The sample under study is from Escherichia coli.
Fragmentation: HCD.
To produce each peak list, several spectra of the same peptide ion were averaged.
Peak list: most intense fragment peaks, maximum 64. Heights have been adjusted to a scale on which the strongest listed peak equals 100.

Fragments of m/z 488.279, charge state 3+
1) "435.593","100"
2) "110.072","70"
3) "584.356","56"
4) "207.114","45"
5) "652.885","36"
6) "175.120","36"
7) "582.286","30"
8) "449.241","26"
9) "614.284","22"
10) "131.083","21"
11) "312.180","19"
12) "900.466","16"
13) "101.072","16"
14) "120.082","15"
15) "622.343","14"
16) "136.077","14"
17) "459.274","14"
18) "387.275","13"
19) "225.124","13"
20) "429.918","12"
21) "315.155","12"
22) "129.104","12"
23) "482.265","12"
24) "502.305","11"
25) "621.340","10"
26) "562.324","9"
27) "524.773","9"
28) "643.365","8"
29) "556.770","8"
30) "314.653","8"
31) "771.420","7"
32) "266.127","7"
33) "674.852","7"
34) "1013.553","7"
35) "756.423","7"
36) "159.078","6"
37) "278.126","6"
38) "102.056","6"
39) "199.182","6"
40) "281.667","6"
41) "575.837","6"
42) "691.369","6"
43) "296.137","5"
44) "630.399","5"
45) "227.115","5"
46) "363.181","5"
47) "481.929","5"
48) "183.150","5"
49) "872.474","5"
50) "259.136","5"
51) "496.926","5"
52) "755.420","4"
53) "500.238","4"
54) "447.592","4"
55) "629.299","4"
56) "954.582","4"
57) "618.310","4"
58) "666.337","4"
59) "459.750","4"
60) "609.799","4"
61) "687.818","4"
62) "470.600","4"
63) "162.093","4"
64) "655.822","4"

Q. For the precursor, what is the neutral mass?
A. Computed: 1461.815 Da. Method: (m/z − 1.00728) × 3.

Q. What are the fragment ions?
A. y1 +R (175.120), y3 +VL (387.275), y4 +D (502.305), y5 +K (630.399), y8 +PNI (954.582), y10^2 +GR (584.356), y11^2 +H (652.885), y11^3 (435.593), y12^3 +A (459.274), b2 +SA (159.078), b3 +H (296.137), y10-NH3^2 (575.837), b3-H2O (278.126), a2 (131.083), internal AHG (266.127), immonium H (110.072)

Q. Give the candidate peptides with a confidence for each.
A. {"SAHGRPNIKDVLR": 0.99}